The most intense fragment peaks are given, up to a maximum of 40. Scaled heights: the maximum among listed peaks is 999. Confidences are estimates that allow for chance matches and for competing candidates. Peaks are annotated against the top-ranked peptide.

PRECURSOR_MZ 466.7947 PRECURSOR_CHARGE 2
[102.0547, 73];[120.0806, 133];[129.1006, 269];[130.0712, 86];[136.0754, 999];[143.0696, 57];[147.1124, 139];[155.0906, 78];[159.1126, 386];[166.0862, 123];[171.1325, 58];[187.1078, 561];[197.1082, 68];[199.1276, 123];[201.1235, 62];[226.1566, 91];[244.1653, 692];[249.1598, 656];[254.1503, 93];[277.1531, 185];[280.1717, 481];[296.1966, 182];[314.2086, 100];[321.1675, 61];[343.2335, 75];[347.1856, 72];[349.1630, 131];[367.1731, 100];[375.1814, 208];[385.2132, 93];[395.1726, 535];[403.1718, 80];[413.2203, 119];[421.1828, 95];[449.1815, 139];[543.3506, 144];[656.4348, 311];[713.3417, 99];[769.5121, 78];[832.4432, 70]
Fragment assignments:
m/z 147.1124: y1
m/z 244.1653: y2
m/z 343.2335: y3
m/z 543.3506: y5
m/z 656.4348: y6
m/z 769.5121: y7
m/z 277.1531: b2
m/z 129.1006: y1-18
m/z 226.1566: y2-18
m/z 249.1598: a2
m/z 201.1235: LS internal
m/z 296.1966: LLS-18 internal
m/z 314.2086: LLS internal
m/z 136.0754: immonium Y
Top candidate: YLLSIVPK, 99%
Chemical formula: C46H77N9O11 | Matched intensity: 49% | Bond coverage: 6 of 7 | Observed mass: 931.575 Da

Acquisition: Digestion enzyme: trypsin.